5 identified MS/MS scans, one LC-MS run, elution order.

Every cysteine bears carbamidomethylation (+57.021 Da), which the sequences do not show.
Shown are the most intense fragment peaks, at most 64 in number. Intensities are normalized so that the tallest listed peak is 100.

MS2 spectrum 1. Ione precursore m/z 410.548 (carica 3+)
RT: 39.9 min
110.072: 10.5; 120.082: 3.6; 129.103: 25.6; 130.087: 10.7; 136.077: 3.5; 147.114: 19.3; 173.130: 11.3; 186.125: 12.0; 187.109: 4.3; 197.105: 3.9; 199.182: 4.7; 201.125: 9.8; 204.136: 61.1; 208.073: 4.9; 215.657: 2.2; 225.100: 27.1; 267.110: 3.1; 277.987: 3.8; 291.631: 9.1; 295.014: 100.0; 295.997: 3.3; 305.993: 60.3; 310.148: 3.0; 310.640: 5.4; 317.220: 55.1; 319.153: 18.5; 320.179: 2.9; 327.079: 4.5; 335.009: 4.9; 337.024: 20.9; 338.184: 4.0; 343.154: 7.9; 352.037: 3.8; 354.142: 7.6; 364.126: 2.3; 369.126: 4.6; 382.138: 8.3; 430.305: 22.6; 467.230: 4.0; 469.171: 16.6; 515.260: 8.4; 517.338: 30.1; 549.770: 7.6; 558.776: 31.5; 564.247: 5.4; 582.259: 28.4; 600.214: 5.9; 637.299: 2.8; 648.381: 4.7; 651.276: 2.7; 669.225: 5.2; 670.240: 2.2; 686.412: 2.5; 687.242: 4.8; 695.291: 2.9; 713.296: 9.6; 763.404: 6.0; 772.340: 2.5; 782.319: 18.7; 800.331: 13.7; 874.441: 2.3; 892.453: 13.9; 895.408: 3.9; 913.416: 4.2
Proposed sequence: ISHQ(deam)DMSLLGK
Reliability: firm
Fragment ions: 147.11 = y1 +K, 204.14 = y2 +G, 317.22 = y3 +L, 430.31 = y4 +L, 215.66 = y4^2, 517.34 = y5 +S, 648.38 = y6 +M, 763.40 = y7 +D, 892.45 = y8 +Q(deam), 515.26 = y9^2 +H, 558.78 = y10^2 +S, 201.13 = b2 +IS, 338.18 = b3 +H, 467.23 = b4 +Q(deam), 582.26 = b5 +D, 291.63 = b5^2, 713.30 = b6 +M, 800.33 = b7 +S, 913.42 = b8 +L, 129.10 = y1-H2O, 130.09 = y1-NH3, 186.13 = y2-H2O, 187.11 = y2-NH3, 874.44 = y8-H2O, 549.77 = y10-H2O^2, 564.25 = b5-H2O, 695.29 = b6-H2O, 782.32 = b7-H2O, 895.41 = b8-H2O, 173.13 = a2, 772.34 = a7, 197.11 = internal-SH-CO, 225.10 = internal-SH, 267.11 = internal-HQ(deam), 354.14 = internal-SHQ(deam), 382.14 = internal-HQ(deam)D, 469.17 = internal-SHQ(deam)D, 110.07 = immonium H

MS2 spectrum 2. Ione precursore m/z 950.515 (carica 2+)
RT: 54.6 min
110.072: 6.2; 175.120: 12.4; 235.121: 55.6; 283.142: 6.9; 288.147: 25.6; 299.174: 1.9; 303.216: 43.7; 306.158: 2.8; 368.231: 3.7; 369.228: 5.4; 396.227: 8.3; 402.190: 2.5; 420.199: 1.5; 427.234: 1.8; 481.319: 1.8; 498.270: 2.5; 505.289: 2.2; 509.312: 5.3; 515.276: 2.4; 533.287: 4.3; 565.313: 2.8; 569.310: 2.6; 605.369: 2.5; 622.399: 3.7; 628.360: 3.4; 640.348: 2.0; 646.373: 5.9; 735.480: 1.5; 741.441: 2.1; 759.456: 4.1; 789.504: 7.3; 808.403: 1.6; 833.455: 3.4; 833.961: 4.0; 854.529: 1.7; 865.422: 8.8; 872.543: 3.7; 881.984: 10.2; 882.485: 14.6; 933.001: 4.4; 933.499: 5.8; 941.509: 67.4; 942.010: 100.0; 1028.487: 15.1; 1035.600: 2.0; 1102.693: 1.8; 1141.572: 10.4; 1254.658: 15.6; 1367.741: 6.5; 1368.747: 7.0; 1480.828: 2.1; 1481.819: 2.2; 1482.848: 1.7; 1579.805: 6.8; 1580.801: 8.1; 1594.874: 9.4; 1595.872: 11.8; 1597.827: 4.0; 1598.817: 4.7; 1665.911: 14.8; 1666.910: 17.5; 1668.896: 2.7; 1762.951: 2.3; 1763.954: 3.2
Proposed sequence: HPANLILIYGNEFDKR
Reliability: firm
Fragment ions: 175.12 = y1 +R, 303.22 = y2 +K, 565.31 = y4 +FD, 808.40 = y6 +NE, 865.42 = y7 +G, 1028.49 = y8 +Y, 1141.57 = y9 +I, 1254.66 = y10 +L, 1367.74 = y11 +I, 1480.83 = y12 +L, 1594.87 = y13 +N, 1665.91 = y14 +A, 833.46 = y14^2, 1762.95 = y15 +P, 881.98 = y15^2, 235.12 = b2 +HP, 306.16 = b3 +A, 420.20 = b4 +N, 533.29 = b5 +L, 646.37 = b6 +I, 759.46 = b7 +L, 872.54 = b8 +I, 1035.60 = b9 +Y, 288.15 = b3-H2O, 402.19 = b4-H2O, 515.28 = b5-H2O, 628.36 = b6-H2O, 741.44 = b7-H2O, 854.53 = b8-H2O, 1579.81 = b14-H2O, 505.29 = a5, 941.51 = prec-H2O^2, 283.14 = internal-PAN, 299.17 = internal-ANL, 396.23 = internal-PANL, 509.31 = internal-PANLI, 622.40 = internal-PANLIL, 110.07 = immonium H, 833.96 = y14^2 isotope, 882.49 = y15^2 isotope, 942.01 = prec-H2O^2 isotope, 1368.75 = y11 isotope, 1481.82 = y12 isotope, 1580.80 = b14-H2O isotope, 1595.87 = y13 isotope, 1666.91 = y14 isotope, 1763.95 = y15 isotope

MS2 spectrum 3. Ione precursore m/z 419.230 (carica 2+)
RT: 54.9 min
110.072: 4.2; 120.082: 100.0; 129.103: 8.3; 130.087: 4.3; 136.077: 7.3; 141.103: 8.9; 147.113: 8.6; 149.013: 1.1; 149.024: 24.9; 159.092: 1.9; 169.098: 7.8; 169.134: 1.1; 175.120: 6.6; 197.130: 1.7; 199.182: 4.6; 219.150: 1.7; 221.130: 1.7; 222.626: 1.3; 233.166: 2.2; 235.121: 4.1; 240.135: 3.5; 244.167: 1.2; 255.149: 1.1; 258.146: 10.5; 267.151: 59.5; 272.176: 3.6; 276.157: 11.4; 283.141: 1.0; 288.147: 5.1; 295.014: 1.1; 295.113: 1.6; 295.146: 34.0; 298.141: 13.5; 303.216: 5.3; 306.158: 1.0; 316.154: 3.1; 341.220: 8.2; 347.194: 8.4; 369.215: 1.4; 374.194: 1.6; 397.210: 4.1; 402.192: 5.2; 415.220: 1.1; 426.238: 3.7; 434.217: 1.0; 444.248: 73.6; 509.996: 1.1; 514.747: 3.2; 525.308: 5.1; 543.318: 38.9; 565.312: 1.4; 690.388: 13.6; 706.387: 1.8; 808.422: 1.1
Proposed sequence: FFVPAEK
Reliability: good
Fragment ions: 147.11 = y1 +K, 276.16 = y2 +E, 347.19 = y3 +A, 444.25 = y4 +P, 222.63 = y4^2, 543.32 = y5 +V, 690.39 = y6 +F, 295.15 = b2 +FF, 129.10 = y1-H2O, 130.09 = y1-NH3, 258.15 = y2-H2O, 426.24 = y4-H2O, 525.31 = y5-H2O, 267.15 = a2, 141.10 = internal-PA-CO, 169.10 = internal-PA, 169.13 = internal-VP-CO, 197.13 = internal-VP, 298.14 = internal-PAE, 397.21 = internal-VPAE, 120.08 = immonium F

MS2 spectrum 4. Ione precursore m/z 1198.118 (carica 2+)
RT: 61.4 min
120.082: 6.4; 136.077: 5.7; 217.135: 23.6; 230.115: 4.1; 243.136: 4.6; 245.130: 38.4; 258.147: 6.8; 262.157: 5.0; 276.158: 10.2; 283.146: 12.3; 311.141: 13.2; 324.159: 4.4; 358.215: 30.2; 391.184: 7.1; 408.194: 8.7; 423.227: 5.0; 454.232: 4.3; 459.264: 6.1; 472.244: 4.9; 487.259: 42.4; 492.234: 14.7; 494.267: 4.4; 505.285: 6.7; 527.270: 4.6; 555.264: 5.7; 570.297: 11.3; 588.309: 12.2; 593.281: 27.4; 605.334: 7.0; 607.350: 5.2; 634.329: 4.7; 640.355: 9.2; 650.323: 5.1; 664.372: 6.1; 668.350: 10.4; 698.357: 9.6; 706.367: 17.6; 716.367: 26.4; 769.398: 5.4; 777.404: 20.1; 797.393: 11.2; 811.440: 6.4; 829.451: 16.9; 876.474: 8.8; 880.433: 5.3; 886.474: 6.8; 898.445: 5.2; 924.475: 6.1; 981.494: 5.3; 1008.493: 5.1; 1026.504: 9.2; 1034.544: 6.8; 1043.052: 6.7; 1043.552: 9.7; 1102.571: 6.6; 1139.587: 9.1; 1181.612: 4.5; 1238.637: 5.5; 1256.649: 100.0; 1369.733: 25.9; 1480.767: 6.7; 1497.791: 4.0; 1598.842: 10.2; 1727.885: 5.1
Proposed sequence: FYPFLETQIGPPEVALTTDEK
Reliability: firm
Fragment ions: 276.16 = y2 +EK, 391.18 = y3 +D, 492.23 = y4 +T, 593.28 = y5 +T, 706.37 = y6 +L, 777.40 = y7 +A, 876.47 = y8 +V, 1102.57 = y10 +PE, 1256.65 = y12 +GP, 1369.73 = y13 +I, 1497.79 = y14 +Q, 1598.84 = y15 +T, 1727.89 = y16 +E, 1043.05 = y19^2 +PFL, 311.14 = b2 +FY, 408.19 = b3 +P, 555.26 = b4 +F, 668.35 = b5 +L, 797.39 = b6 +E, 898.45 = b7 +T, 1026.50 = b8 +Q, 1139.59 = b9 +I, 258.15 = y2-H2O, 1181.61 = y11-H2O, 1238.64 = y12-H2O, 1480.77 = y14-NH3, 1034.54 = y19-NH3^2, 880.43 = b7-H2O, 1008.49 = b8-H2O, 283.15 = a2, 527.27 = a4, 640.36 = a5, 769.40 = a6, 217.14 = internal-PF-CO, 230.12 = internal-TQ, 243.14 = internal-LE, 245.13 = internal-PF, 324.16 = internal-PPE, 358.22 = internal-PFL, 423.23 = internal-PPEV, 472.24 = internal-LETQ, 487.26 = internal-PFLE, 494.27 = internal-PPEVA, 588.31 = internal-PFLET, 607.35 = internal-PPEVAL, 716.37 = internal-PFLETQ, 120.08 = immonium F, 136.08 = immonium Y, 1043.55 = y19^2 isotope

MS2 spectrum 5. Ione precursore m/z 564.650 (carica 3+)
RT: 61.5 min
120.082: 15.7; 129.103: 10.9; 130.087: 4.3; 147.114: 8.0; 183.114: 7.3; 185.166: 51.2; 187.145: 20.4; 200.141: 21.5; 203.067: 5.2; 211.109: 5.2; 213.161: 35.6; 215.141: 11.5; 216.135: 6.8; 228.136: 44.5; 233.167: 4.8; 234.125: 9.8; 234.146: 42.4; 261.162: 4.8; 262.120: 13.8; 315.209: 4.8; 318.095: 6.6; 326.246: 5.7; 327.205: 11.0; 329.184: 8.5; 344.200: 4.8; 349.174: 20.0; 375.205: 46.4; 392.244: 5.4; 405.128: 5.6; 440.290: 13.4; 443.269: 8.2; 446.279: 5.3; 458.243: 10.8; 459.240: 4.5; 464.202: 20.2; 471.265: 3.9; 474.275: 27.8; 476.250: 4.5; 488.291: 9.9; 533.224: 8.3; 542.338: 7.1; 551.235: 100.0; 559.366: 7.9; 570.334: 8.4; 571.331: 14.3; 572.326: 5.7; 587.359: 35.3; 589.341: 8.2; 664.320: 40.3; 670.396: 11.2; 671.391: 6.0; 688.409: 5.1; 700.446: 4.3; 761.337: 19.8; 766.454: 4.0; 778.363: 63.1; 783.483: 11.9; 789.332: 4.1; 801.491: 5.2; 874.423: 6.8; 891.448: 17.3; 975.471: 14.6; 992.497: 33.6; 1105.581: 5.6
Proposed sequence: IVINFITLNISDDSK
Reliability: firm
Fragment ions: 147.11 = y1 +K, 234.15 = y2 +S, 349.17 = y3 +D, 464.20 = y4 +D, 551.24 = y5 +S, 664.32 = y6 +I, 778.36 = y7 +N, 891.45 = y8 +L, 992.50 = y9 +T, 1105.58 = y10 +I, 213.16 = b2 +IV, 326.25 = b3 +I, 440.29 = b4 +N, 587.36 = b5 +F, 700.45 = b6 +I, 801.49 = b7 +T, 129.10 = y1-H2O, 130.09 = y1-NH3, 216.14 = y2-H2O, 533.22 = y5-H2O, 761.34 = y7-NH3, 874.42 = y8-NH3, 975.47 = y9-NH3, 570.33 = b5-NH3, 783.48 = b7-H2O, 185.17 = a2, 559.37 = a5, 187.15 = internal-IT-CO, 200.14 = internal-IN-CO, 203.07 = internal-SD, 215.14 = internal-IT, 228.14 = internal-IN, 233.17 = internal-FI-CO, 234.13 = internal-NF-CO, 261.16 = internal-FI, 262.12 = internal-NF, 318.10 = internal-SDD, 327.21 = internal-VIN, 329.18 = internal-TLN, 375.21 = internal-INF, 405.13 = internal-SDDS, 474.28 = internal-VINF, 476.25 = internal-NFIT, 488.29 = internal-INFI, 120.08 = immonium F

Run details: Material from Homo sapiens was analysed. Digestion: trypsin. The technique used to fragment the peptides was HCD.